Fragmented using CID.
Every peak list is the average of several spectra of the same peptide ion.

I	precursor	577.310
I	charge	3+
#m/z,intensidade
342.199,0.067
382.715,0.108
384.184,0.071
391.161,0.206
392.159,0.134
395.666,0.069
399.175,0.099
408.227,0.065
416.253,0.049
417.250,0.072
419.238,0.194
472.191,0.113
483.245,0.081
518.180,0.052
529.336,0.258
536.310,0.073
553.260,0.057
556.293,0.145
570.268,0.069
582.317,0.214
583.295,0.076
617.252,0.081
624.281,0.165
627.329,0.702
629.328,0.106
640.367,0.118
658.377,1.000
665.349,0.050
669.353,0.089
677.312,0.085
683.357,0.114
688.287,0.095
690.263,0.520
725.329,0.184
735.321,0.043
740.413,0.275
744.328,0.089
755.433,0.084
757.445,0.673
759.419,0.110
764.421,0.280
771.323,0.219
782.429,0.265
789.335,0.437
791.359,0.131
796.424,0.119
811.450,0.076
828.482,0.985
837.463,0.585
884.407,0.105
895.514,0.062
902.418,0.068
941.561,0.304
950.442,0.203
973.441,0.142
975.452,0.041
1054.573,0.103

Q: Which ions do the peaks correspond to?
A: y3+ at 416.25 | y4+ at 529.34 | y5+ at 658.38 | y6+ at 757.45 | y7+ at 828.48 | y8+ at 941.56 | b4+ at 391.16 | b7+ at 690.26 | b8+ at 789.34 | b9+ at 902.42 | b10+ at 973.44 | y5-H2O+ at 640.37 | y6-NH3+ at 740.41 | y7-NH3+ at 811.45 | b8-CH4SO+ at 725.33 | b8-H2O+ at 771.32 | b9-H2O+ at 884.41 | internal VEL at 342.20 | internal PSDV at 399.18 | internal PSDVLA at 583.30

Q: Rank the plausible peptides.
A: M[Oxidation]ATAPSDVLAVELLQR
How sure: 99%
Alternatives: none close

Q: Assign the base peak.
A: m/z 658.377 is labelled y5+, which refers to the last 5 residues (ELLQR), charge 1+.

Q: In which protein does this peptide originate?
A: Phosphoenolpyruvate carboxylase 2 (PEP4, P51059), residues 532 to 547; number of other genes with the same peptide: 1.